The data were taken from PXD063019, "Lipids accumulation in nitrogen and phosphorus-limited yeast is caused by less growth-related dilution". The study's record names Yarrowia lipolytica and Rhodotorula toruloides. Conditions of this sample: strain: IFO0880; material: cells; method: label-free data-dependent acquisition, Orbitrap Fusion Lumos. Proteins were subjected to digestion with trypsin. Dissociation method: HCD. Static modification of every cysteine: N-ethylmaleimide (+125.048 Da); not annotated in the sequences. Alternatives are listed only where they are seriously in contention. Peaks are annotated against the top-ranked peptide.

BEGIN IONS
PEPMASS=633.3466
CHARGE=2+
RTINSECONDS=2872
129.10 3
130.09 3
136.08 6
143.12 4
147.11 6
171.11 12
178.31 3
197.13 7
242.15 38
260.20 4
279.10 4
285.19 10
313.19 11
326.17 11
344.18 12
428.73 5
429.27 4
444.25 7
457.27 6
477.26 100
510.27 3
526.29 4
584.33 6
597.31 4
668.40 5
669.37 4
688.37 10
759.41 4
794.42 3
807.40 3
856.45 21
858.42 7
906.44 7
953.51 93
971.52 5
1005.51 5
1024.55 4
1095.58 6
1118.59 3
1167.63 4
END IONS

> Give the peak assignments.
y1-H2O+ (129.10), y1-NH3+ (130.09), a2+ (143.12), y1+ (147.11), b2+ (171.11), b3+ (242.15), a4+ (285.19), b4+ (313.19), y8++ (428.73), y4+ (444.25), y9++ (477.26), internal-PPAPF (510.27), y6+ (688.37), y7+ (759.41), y8+ (856.45), y9+ (953.51), y10+ (1024.55), y11+ (1095.58)

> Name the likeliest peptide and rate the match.
  VAAAPPAPFPAEK: high, 99%

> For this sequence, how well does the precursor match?
The m/z should be 633.3481 in theory, so the error is -2.3 ppm.

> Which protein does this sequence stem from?
Lipid-binding START containing protein (Rt10032_c09g3976, A0A511KHU9, Rhodotorula toruloides), residues 110 to 122 (shared; other genes: 2).